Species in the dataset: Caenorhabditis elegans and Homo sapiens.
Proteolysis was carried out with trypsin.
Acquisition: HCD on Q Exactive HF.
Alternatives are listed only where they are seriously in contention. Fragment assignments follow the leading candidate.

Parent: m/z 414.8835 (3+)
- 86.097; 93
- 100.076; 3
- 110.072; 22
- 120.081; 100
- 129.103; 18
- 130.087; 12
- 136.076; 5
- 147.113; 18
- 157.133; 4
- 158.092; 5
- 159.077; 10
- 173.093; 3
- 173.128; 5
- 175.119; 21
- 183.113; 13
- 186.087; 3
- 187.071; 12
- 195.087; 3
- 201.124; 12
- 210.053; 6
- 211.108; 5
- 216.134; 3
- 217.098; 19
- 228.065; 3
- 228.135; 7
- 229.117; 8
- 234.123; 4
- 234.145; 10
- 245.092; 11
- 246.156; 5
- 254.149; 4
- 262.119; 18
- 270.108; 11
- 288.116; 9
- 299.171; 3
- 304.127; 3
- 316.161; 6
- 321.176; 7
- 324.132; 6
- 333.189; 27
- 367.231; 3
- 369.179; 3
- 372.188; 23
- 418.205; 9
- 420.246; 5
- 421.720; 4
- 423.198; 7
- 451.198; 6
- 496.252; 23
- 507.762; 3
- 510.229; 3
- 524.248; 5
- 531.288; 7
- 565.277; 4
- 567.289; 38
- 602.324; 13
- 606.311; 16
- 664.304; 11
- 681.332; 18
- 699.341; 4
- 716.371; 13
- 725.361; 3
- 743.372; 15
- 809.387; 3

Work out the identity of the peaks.
147.11 y1; 234.15 y2; 321.18 y3; 420.25 y4; 606.31 y6; 743.37 y7; 372.19 y7²⁺; 421.72 y8²⁺; 507.76 y10²⁺; 565.28 y11²⁺; 229.12 b2; 129.10 y1-H2O; 130.09 y1-NH3; 216.13 y2-H2O; 725.36 y7-H2O; 211.11 b2-H2O; 496.25 b10-H2O²⁺; 201.12 a2; 324.13 int. HGE; 423.20 int. VHGE; 86.10 immonium L/I; 110.07 immonium H

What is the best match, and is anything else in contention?
LDATVHGEVSSK (99%)